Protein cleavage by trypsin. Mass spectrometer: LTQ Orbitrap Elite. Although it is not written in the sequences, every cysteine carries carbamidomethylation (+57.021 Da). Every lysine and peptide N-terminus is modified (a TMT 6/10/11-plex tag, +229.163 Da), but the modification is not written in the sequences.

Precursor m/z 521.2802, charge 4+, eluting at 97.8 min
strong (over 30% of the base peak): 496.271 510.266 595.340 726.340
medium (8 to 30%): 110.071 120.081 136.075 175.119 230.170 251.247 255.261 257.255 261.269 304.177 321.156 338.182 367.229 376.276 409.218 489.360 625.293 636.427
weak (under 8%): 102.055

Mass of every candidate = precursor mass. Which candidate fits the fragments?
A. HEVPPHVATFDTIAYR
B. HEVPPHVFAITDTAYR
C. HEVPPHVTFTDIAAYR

B - HEVPPHVFAITDTAYR. Number of matched b and y ions: 6 for A, 9 for B and 6 for C.

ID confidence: 99%
What each peak is: 175.119 is y1 | 338.182 is y2 | 409.218 is y3 | 510.266 is y4 | 625.293 is y5 | 726.340 is y6 | 367.229 is b1 | 496.271 is b2 | 595.340 is b3 | 321.156 is y2-NH3 | 102.055 is E immonium | 110.071 is H immonium | 120.081 is F immonium | 136.075 is Y immonium | 230.170 is cleaved tag